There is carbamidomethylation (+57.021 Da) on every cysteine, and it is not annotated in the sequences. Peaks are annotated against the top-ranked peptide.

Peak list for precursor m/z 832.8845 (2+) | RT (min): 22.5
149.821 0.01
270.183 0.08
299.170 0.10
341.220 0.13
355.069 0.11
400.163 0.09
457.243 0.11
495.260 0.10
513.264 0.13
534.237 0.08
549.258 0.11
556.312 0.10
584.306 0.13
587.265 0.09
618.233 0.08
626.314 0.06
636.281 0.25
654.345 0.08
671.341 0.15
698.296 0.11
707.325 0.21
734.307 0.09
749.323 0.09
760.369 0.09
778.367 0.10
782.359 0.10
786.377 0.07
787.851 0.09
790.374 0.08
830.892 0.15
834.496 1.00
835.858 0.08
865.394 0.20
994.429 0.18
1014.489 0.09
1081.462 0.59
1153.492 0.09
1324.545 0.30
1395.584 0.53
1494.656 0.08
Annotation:
y5	549.26
y6	636.28
y7	707.33
y8	778.37
y9	865.39
y10	994.43
y11	1081.46
y14	1324.55
y15	1395.58
y15^2	698.30
y16	1494.66
b3	270.18
b4	341.22
b6	513.26
b7	584.31
b8	671.34
b6-H2O	495.26
b9-H2O	782.36
a7	556.31
AVAG internal	299.17
Peptide: VAVAGDASESAASESGEK
Reliability: confident
Formula: C66H109N19O31
Monoisotopic mass: 1663.7537 Da
Intensity explained: 58%
Bonds covered: 11 of 17
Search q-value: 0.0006
Peptide ends: one end was not made by the enzyme
Stretches of unproven order: V1-A2, G5-D6, E14-K18

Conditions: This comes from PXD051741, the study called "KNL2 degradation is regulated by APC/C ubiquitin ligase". The sample originates from Arabidopsis thaliana. Conditions of this sample: extract: IgG bead affinity purification, in-gel tryptic digest. The sample was digested using trypsin. Instrument | maXis.